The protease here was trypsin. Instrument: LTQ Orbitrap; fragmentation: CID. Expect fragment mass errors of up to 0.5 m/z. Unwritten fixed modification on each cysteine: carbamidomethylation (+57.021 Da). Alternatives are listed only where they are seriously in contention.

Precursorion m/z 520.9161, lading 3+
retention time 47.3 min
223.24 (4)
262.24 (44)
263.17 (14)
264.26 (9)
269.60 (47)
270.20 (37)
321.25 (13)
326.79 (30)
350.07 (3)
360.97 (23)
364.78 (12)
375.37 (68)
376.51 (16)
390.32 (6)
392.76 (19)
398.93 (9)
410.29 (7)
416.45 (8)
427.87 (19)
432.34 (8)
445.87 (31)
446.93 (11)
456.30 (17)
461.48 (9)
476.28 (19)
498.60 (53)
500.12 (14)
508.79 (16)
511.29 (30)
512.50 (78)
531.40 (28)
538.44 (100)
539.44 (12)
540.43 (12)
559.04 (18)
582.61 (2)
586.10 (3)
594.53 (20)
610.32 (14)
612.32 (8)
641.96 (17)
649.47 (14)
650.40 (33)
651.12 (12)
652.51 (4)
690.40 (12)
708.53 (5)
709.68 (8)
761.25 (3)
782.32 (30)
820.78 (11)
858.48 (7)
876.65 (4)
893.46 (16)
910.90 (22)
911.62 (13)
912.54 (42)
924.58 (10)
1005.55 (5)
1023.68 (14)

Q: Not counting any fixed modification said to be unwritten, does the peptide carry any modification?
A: None.

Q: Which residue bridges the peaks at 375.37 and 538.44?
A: It works out to 163.07, which fits tyrosine (Y) (residue mass 163.06).

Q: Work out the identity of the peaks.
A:
- y2 +SR, 262.24
- y3 +L, 375.37
- y4 +Y, 538.44
- y4²⁺, 269.60
- y6 +GL, 708.53
- y7²⁺ +A, 390.32
- y9²⁺ +GD, 476.28
- b3 +FDS, 350.07
- b5 +PY, 610.32
- b7 +GD, 782.32
- b10 +AGL, 1023.68
- b10²⁺, 512.50
- y6-H2O, 690.40
- y8-H2O, 876.65
- b10-H2O, 1005.55
- y3+i, 376.51
- y4+i, 539.44

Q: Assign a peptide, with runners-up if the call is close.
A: FDSPYGDAGLYLSR, 99%

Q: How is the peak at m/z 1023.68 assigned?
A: m/z 1023.68 is assigned as b10, that is, the first 10 residues (FDSPYGDAGL), charge 1+.

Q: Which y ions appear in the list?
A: y2, y3, y4, y6, y7 and y9.

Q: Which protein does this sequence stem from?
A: Leucine-binding protein domain-containing protein (ACA1_279470, L8H749), residues 81 to 94.

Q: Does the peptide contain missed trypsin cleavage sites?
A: No missed cleavages.